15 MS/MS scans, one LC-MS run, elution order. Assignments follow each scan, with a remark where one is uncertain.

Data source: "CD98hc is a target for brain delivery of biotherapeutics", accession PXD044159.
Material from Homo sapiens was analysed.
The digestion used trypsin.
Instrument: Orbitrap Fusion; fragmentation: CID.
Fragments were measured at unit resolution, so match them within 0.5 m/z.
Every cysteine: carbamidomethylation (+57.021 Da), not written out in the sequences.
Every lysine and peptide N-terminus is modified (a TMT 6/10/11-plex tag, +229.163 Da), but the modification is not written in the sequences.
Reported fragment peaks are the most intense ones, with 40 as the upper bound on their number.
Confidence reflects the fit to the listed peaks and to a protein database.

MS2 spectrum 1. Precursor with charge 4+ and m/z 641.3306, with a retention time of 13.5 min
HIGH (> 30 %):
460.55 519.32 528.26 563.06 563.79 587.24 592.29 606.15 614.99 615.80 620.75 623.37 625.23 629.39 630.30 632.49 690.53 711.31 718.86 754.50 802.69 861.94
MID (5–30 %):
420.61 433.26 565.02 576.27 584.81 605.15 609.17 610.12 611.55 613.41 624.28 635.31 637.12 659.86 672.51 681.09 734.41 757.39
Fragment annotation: -
Likeliest peptide: no confident match
Precursor neutral mass: 2561.293 Da

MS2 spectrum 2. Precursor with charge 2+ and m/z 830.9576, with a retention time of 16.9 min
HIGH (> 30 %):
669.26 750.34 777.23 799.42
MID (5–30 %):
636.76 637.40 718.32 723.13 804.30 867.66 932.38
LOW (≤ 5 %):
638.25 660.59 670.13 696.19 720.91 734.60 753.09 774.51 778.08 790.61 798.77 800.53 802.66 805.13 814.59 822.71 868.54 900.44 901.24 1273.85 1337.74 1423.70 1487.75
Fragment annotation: -
Likeliest peptide: no confident match
Precursor neutral mass: 1659.901 Da

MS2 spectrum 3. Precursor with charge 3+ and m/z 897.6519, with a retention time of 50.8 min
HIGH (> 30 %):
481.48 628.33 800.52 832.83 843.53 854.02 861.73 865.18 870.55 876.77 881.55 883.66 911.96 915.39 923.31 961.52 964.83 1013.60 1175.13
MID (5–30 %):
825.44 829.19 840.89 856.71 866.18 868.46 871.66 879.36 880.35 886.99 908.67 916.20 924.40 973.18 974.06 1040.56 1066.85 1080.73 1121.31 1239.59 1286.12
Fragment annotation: -
Likeliest peptide: unassigned
Precursor neutral mass: 2689.934 Da

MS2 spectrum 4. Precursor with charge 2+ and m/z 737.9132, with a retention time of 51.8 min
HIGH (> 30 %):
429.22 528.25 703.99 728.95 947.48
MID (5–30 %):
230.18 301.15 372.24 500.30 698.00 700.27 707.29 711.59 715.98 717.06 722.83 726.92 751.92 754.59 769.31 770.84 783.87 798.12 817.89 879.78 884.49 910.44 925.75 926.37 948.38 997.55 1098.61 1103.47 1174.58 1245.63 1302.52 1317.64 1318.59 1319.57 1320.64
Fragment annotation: -
Likeliest peptide: unassigned
Precursor neutral mass: 1473.812 Da

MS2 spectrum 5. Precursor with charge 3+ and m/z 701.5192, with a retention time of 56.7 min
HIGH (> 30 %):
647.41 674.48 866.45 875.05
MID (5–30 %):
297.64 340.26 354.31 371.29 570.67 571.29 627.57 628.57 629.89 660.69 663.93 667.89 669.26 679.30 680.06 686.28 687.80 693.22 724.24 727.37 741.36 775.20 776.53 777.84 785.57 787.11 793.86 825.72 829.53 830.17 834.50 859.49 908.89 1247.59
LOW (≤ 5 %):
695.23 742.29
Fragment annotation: -
Likeliest peptide: not identified
Precursor neutral mass: 2101.536 Da

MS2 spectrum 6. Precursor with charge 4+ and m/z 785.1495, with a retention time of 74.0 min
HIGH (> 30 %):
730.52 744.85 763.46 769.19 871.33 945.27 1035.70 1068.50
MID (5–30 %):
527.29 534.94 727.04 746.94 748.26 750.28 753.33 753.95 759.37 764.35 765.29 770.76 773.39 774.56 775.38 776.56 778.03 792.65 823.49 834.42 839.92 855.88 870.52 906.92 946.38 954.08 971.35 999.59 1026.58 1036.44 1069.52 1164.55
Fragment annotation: y7 763.46, b18++ 1035.70, b13++ 730.52, b20+++ 769.19, y10 1068.50, y25+++ 871.33, y10++ 534.94, y23+++ 776.56, y7 13C 764.35, b17++ 954.08, y8 834.42, y10 13C 1069.52, b21+++ 792.65, b3 527.29, b14++ 823.49, b18-H2O++ 1026.58, y14++ 746.94, y9 971.35, y15++ 839.92, y23++ 1164.55
Likeliest peptide: APEQRPPAGPASAWSSSYPHAPYLGSAR
How sure: high
Protein match: Vinexin (SORBS3, O60504) | Precursor neutral mass: 3136.569 Da | Order taken from the database: A1-E3, Q4-R5, P6-A13, P22-R28

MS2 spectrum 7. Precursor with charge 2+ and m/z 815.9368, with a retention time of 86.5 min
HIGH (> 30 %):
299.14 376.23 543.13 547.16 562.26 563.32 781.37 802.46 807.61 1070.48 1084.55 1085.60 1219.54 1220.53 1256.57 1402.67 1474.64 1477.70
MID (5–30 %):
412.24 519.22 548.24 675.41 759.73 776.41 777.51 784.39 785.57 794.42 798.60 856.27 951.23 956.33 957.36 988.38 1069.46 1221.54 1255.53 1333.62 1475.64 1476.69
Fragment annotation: -
Likeliest peptide: unidentified
Precursor neutral mass: 1629.859 Da

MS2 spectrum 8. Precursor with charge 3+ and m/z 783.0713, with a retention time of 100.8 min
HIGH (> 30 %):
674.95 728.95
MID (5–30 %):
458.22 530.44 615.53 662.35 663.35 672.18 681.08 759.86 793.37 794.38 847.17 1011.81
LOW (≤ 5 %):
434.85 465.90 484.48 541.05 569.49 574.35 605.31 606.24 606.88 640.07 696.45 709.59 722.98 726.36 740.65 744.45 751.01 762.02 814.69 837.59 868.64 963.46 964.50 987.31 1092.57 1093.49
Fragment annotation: -
Likeliest peptide: no confident match
Precursor neutral mass: 2346.192 Da

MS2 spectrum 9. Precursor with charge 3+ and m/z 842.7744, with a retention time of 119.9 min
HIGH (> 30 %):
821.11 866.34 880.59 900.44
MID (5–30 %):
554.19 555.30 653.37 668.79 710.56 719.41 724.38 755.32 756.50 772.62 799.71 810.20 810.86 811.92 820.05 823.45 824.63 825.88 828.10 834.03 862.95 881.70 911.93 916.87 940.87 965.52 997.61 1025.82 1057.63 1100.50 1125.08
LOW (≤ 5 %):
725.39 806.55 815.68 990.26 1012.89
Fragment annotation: -
Likeliest peptide: none found
Precursor neutral mass: 2525.301 Da

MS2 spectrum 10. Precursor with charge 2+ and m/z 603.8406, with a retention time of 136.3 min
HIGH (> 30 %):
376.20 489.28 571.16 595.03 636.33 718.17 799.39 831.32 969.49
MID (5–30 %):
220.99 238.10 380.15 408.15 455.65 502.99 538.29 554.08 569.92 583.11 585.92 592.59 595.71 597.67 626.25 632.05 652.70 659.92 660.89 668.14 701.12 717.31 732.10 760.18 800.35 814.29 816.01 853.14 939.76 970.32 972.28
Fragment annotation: -
Likeliest peptide: no peptide assigned
Precursor neutral mass: 1205.667 Da

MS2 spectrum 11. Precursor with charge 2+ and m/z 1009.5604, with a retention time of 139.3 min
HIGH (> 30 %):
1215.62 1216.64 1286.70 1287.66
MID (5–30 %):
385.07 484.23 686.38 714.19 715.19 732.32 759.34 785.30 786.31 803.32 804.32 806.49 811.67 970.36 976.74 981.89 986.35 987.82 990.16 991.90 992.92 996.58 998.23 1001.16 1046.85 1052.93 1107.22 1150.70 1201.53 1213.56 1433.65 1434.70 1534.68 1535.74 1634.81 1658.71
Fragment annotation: -
Likeliest peptide: no peptide assigned
Precursor neutral mass: 2017.106 Da

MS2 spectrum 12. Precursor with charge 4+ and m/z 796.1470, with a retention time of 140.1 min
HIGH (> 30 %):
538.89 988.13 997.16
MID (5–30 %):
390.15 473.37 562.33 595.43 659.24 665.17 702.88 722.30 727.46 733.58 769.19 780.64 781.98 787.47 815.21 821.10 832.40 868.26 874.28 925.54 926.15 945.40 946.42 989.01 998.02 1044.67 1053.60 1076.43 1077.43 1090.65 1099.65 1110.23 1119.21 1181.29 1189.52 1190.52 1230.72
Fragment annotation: -
Likeliest peptide: unassigned
Precursor neutral mass: 3180.559 Da

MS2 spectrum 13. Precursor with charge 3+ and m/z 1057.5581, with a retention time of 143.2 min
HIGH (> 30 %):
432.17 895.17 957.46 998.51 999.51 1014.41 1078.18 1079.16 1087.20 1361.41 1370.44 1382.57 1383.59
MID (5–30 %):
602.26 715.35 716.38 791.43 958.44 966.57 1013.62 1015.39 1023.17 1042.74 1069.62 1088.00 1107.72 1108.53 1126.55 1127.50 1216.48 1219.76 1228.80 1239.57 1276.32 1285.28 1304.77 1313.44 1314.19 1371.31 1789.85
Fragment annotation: -
Likeliest peptide: unassigned
Precursor neutral mass: 3169.652 Da

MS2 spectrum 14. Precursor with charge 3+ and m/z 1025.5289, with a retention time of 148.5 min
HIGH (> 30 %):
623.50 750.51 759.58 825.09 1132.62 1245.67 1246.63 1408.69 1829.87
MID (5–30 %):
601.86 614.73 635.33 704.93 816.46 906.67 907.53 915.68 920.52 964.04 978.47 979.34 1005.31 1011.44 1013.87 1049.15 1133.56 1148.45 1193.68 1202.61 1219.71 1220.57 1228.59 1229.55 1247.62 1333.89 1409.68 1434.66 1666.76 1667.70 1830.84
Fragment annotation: -
Likeliest peptide: no reliable match
Precursor neutral mass: 3073.565 Da

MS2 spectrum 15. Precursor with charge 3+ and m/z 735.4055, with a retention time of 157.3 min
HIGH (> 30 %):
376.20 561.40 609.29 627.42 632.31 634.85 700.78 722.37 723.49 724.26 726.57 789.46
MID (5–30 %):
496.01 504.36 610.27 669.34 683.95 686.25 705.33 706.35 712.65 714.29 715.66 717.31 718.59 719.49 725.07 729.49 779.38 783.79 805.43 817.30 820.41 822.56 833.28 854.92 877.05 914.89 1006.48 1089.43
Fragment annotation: -
Likeliest peptide: not identified
Precursor neutral mass: 2203.195 Da